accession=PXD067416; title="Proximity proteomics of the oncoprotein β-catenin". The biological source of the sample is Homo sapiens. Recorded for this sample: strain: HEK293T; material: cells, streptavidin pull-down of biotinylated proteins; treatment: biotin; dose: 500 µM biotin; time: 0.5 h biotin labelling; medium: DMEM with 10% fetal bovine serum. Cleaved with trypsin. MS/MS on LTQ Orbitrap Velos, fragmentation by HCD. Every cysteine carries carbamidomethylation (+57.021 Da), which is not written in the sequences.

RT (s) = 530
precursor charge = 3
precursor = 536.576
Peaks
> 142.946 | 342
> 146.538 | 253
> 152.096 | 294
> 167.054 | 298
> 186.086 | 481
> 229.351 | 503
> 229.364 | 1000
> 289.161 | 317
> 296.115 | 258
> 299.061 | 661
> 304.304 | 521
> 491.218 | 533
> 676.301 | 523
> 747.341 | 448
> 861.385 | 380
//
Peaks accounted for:
289.16	y2
491.22	y4
676.30	b6
747.34	b7
861.39	b8
Candidate: MRAESTANAGQSDNR (high)
Modified residues: none; Formula: C60H102N24O26S; Monoisotopic mass: 1606.7118 Da; Explained intensity: 32%; Order not fixed by the main ion series: M1-T6, A9-Q11, S12-D13, N14-R15